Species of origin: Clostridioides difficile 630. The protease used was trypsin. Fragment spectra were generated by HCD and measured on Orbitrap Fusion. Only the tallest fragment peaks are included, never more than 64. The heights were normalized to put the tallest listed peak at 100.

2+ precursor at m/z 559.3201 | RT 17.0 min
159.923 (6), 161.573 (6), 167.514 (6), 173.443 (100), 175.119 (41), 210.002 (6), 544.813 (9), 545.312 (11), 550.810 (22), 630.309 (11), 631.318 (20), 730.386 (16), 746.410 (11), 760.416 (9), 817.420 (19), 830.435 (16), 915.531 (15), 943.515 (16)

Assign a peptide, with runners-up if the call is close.
SKREESLIR, very strong, 98%

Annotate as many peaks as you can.
175.12	y1
550.81	p-17^2
630.31	b5
746.41	y6
830.44	b7
943.52	b8

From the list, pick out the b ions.
b5, b7 and b8.

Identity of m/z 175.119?
Ion: y1. m/z: 175.119. Corresponds to the last residue (R), charge 1+.

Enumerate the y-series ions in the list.
y1 and y6.

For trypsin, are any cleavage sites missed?
The missed-cleavage count is 2, with no cut after K2 and R3.